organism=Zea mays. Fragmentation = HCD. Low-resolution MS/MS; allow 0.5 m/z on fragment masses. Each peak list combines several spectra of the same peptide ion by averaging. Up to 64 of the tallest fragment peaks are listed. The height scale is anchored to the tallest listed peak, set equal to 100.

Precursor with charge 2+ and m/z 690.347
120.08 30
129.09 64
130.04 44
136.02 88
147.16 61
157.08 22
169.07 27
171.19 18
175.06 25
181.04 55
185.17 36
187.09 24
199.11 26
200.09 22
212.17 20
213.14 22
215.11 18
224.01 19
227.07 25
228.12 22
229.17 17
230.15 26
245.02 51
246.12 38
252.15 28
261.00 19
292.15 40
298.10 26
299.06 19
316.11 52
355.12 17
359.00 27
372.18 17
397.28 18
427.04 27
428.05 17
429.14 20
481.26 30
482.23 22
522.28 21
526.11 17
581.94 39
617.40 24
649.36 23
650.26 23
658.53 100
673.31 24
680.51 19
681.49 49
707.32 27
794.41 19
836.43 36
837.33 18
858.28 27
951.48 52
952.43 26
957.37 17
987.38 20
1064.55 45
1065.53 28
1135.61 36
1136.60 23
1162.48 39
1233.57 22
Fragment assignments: y1 (147.16); y4 (522.28); y6 (707.32); y7 (836.43); y8 (951.48); y9 (1064.55); y10 (1135.61); b2 (245.02); b3 (316.11); b4 (429.14); b6 (673.31); b8 (858.28); b11 (1233.57); y1-H2O (129.09); b2-H2O (227.07); b3-H2O (298.10); b5-H2O (526.11); a1 (120.08); prec-H2O^2 (681.49); imm. Y (136.02); y7 isotope (837.33); y8 isotope (952.43); y9 isotope (1065.53); y10 isotope (1136.60)
Shortlist:
#1 M(+15.99)PALDEANYLVK | 99%
Elemental formula: C61H98N14O20S | Bonds covered: 7 of 11